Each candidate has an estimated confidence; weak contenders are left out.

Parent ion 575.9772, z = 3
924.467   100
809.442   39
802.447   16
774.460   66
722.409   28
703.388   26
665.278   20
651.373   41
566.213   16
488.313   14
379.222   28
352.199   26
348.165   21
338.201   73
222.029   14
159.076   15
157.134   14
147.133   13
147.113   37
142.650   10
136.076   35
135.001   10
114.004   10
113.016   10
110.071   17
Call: [-17.0265]-QVHKQVVDSAYEVIK 99%
PTMs: cyclisation to pyroglutamate on the N-terminus | Chemical formula: C78H124N20O24 | Error: +0.0 ppm | Matched intensity: 57% | Observed mass: 1724.910 Da | Stretches of unproven order: Q1-H3, K4-V6, E12-I14
Fragment ions:
  110.071 H immonium
  136.076 Y immonium
  147.113 y1
  159.076 internal-SA
  348.165 b3
  352.199 b6++
  488.313 y4
  651.373 y5
  703.388 b6
  722.409 y6
  809.442 y7
  924.467 y8

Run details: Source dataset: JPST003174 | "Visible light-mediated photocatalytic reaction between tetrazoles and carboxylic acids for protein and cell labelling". Recorded for this sample: material: aldolase protein. The digestion used trypsin. Ion dissociation was performed by HCD.